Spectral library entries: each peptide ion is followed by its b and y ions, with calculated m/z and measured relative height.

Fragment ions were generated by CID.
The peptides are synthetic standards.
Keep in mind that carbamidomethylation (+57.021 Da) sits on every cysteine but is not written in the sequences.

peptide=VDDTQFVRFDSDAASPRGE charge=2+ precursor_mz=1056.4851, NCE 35
mz=458.236, rel=5, ion=y4
mz=545.268, rel=3, ion=y5
mz=616.305, rel=2, ion=y6
mz=687.342, rel=66, ion=y7
mz=703.837, rel=2, ion=y13^2
mz=777.371, rel=2, ion=y14^2
mz=784.355, rel=2, ion=b14^2
mz=802.369, rel=1, ion=y8
mz=827.871, rel=2, ion=b15^2
mz=841.400, rel=2, ion=y15^2
mz=889.401, rel=46, ion=y9
mz=891.924, rel=100, ion=y16^2
mz=949.437, rel=98, ion=y17^2
mz=954.448, rel=9, ion=b17^2
mz=961.474, rel=3, ion=b8
mz=982.958, rel=4, ion=b18^2
mz=1004.428, rel=4, ion=y10
mz=1108.542, rel=1, ion=b9
mz=1151.496, rel=6, ion=y11
mz=1223.569, rel=41, ion=b10
mz=1425.628, rel=40, ion=b12
mz=1496.665, rel=1, ion=b13
mz=1567.702, rel=2, ion=b14
mz=1654.734, rel=3, ion=b15

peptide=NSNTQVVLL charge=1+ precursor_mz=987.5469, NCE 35
mz=417.173, rel=2, ion=b4
mz=443.323, rel=4, ion=y4
mz=545.231, rel=5, ion=b5
mz=571.381, rel=4, ion=y5
mz=644.300, rel=42, ion=b6
mz=672.429, rel=4, ion=y6
mz=743.368, rel=65, ion=b7
mz=786.472, rel=2, ion=y7
mz=856.452, rel=100, ion=b8

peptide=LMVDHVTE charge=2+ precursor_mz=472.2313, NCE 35
mz=148.060, rel=9, ion=y1
mz=245.132, rel=27, ion=b2
mz=249.108, rel=11, ion=y2
mz=344.200, rel=3, ion=b3
mz=348.177, rel=1, ion=y3
mz=350.169, rel=1, ion=y6^2
mz=398.705, rel=9, ion=b7^2
mz=415.689, rel=2, ion=y7^2
mz=485.235, rel=2, ion=y4
mz=596.286, rel=3, ion=b5
mz=600.262, rel=10, ion=y5
mz=695.354, rel=15, ion=b6
mz=699.331, rel=100, ion=y6
mz=796.402, rel=28, ion=b7
mz=830.371, rel=5, ion=y7

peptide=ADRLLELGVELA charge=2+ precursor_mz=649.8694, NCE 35
mz=203.139, rel=4, ion=y2
mz=332.182, rel=5, ion=y3
mz=343.172, rel=1, ion=b3
mz=431.250, rel=2, ion=y4
mz=456.257, rel=2, ion=b4
mz=484.282, rel=10, ion=b9^2
mz=488.271, rel=6, ion=y5
mz=548.803, rel=59, ion=b10^2
mz=556.837, rel=2, ion=y10^2
mz=569.341, rel=14, ion=b5
mz=601.356, rel=12, ion=y6
mz=605.346, rel=100, ion=b11^2
mz=614.351, rel=6, ion=y11^2
mz=698.383, rel=14, ion=b6
mz=730.398, rel=8, ion=y7
mz=811.467, rel=22, ion=b7
mz=843.482, rel=1, ion=y8
mz=868.489, rel=4, ion=b8
mz=967.557, rel=25, ion=b9
mz=1096.600, rel=30, ion=b10

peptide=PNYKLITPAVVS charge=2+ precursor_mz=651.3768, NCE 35
mz=205.118, rel=3, ion=y2
mz=212.103, rel=1, ion=b2
mz=375.224, rel=2, ion=y4
mz=472.277, rel=19, ion=y5
mz=499.787, rel=6, ion=b9^2
mz=503.261, rel=4, ion=b4
mz=549.321, rel=100, ion=b10^2
mz=573.324, rel=35, ion=y6
mz=598.856, rel=92, ion=b11^2
mz=602.850, rel=3, ion=y11^2
mz=616.345, rel=5, ion=b5
mz=686.408, rel=2, ion=y7
mz=729.429, rel=48, ion=b6
mz=799.492, rel=2, ion=y8
mz=830.477, rel=32, ion=b7
mz=927.530, rel=3, ion=b8
mz=998.567, rel=6, ion=b9
mz=1090.651, rel=3, ion=y10
mz=1097.635, rel=23, ion=b10

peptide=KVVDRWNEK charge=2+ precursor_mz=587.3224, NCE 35
mz=221.637, rel=2, ion=b4^2
mz=228.171, rel=3, ion=b2
mz=276.155, rel=7, ion=y2
mz=327.239, rel=2, ion=b3
mz=366.693, rel=2, ion=y5^2
mz=390.198, rel=4, ion=y3
mz=392.727, rel=3, ion=b6^2
mz=424.206, rel=5, ion=y6^2
mz=442.266, rel=21, ion=b4
mz=449.748, rel=5, ion=b7^2
mz=473.741, rel=15, ion=y7^2
mz=514.270, rel=40, ion=b8^2
mz=523.275, rel=100, ion=y8^2
mz=576.278, rel=10, ion=y4
mz=598.367, rel=3, ion=b5
mz=732.379, rel=30, ion=y5
mz=784.446, rel=10, ion=b6
mz=847.406, rel=10, ion=y6
mz=898.489, rel=18, ion=b7
mz=946.474, rel=24, ion=y7
mz=1027.532, rel=28, ion=b8
mz=1045.542, rel=21, ion=y8

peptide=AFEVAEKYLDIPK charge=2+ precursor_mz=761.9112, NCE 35
mz=219.113, rel=3, ion=b2
mz=244.166, rel=34, ion=y2
mz=348.155, rel=10, ion=b3
mz=357.250, rel=45, ion=y3
mz=374.716, rel=2, ion=y6^2
mz=438.763, rel=1, ion=y7^2
mz=447.224, rel=7, ion=b4
mz=472.277, rel=10, ion=y4
mz=503.284, rel=4, ion=y8^2
mz=518.261, rel=6, ion=b5
mz=526.277, rel=2, ion=b9^2
mz=538.803, rel=4, ion=y9^2
mz=583.790, rel=4, ion=b10^2
mz=585.361, rel=11, ion=y5
mz=588.337, rel=25, ion=y10^2
mz=640.332, rel=10, ion=b11^2
mz=647.304, rel=19, ion=b6
mz=652.858, rel=24, ion=y11^2
mz=688.858, rel=7, ion=b12^2
mz=726.393, rel=19, ion=y12^2
mz=748.424, rel=29, ion=y6
mz=775.398, rel=7, ion=b7
mz=876.519, rel=38, ion=y7
mz=938.462, rel=15, ion=b8
mz=1005.562, rel=35, ion=y8
mz=1051.546, rel=12, ion=b9
mz=1076.599, rel=55, ion=y9
mz=1166.573, rel=100, ion=b10
mz=1175.667, rel=15, ion=y10
mz=1279.657, rel=77, ion=b11
mz=1304.710, rel=7, ion=y11
mz=1376.710, rel=3, ion=b12

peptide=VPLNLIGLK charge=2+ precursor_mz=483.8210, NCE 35
mz=197.128, rel=3, ion=b2
mz=310.213, rel=2, ion=b3
mz=317.218, rel=3, ion=y3
mz=385.760, rel=2, ion=y7^2
mz=424.255, rel=1, ion=b4
mz=430.302, rel=3, ion=y4
mz=434.287, rel=100, ion=y8^2
mz=543.386, rel=2, ion=y5
mz=657.429, rel=6, ion=y6
mz=770.513, rel=12, ion=y7
mz=820.529, rel=1, ion=b8
mz=867.566, rel=7, ion=y8

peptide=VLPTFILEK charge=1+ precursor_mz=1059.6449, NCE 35
mz=389.239, rel=7, ion=y3
mz=502.324, rel=10, ion=y4
mz=558.329, rel=16, ion=b5
mz=649.392, rel=9, ion=y5
mz=671.413, rel=37, ion=b6
mz=750.440, rel=2, ion=y6
mz=784.497, rel=12, ion=b7
mz=847.492, rel=100, ion=y7
mz=913.539, rel=15, ion=b8
mz=960.576, rel=4, ion=y8

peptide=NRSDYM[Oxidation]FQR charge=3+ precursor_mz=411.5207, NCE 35
mz=136.079, rel=5, ion=b2^2
mz=175.119, rel=19, ion=y1
mz=225.627, rel=7, ion=y3^2
mz=237.109, rel=2, ion=b4^2
mz=271.151, rel=4, ion=b2
mz=299.144, rel=40, ion=y4^2
mz=303.178, rel=17, ion=y2
mz=318.640, rel=10, ion=b5^2
mz=358.183, rel=5, ion=b3
mz=380.676, rel=61, ion=y5^2
mz=392.158, rel=93, ion=b6^2
mz=438.189, rel=6, ion=y6^2
mz=450.246, rel=100, ion=y3
mz=465.692, rel=24, ion=b7^2
mz=473.210, rel=33, ion=b4
mz=481.705, rel=10, ion=y7^2
mz=529.722, rel=20, ion=b8^2
mz=559.756, rel=3, ion=y8^2
mz=597.281, rel=15, ion=y4
mz=636.274, rel=26, ion=b5
mz=783.309, rel=5, ion=b6